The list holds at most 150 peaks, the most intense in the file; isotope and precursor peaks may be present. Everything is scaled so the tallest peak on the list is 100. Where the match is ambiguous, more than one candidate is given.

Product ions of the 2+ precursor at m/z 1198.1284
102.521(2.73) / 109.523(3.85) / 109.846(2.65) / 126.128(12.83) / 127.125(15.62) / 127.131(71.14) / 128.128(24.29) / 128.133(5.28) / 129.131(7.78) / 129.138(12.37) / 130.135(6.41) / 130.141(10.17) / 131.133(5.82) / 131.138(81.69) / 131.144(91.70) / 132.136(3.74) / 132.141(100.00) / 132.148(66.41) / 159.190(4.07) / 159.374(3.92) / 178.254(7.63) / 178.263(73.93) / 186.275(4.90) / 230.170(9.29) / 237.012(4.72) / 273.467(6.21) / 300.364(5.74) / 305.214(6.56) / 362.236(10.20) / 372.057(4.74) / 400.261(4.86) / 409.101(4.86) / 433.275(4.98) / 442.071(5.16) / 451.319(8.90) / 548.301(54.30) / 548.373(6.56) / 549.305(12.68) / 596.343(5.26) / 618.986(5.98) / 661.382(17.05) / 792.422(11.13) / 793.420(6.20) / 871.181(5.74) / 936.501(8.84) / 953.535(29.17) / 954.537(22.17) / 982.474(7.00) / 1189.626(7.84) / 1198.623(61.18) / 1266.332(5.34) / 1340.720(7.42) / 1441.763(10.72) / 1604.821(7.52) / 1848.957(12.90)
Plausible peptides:
1) [+304.2071]-GADIMYTGTLDC[+57.0215]WRK[+304.2071] (prob. 0.99)
Monoisotopic mass: 2394.2321 Da; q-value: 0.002; Protein: ADP/ATP translocase 1 (Slc25a4, P48962); Organism: Mus musculus; Observed mass: 2394.242 Da; Stretches of unproven order: Y6-D11, C12-R14
Ion assignments: {"451.319": "y1", "953.535": "y4", "362.236": "b1", "433.275": "b2", "548.301": "b3", "661.382": "b4", "792.422": "b5", "936.501": "y4-NH3", "1189.626": "precursor-NH3++", "305.214": "intact tag", "126.128": "reporter", "127.125": "reporter", "127.131": "reporter", "128.128": "reporter", "128.133": "reporter", "129.131": "reporter", "129.138": "reporter", "130.135": "reporter", "130.141": "reporter", "131.133": "reporter", "131.138": "reporter", "131.144": "reporter", "132.136": "reporter", "132.141": "reporter", "132.148": "reporter", "549.305": "b3 isotope", "793.420": "b5 isotope", "954.537": "y4 isotope"}

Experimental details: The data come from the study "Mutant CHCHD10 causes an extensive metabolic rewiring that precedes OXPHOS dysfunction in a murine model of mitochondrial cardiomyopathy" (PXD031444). The sample was prepared from Mus musculus. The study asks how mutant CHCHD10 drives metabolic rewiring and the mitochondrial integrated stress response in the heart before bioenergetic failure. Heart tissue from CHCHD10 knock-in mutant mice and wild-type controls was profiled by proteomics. Conditions of this sample: material: heart. Proteins were subjected to digestion with trypsin. MS/MS on Orbitrap Fusion Lumos, fragmentation by HCD.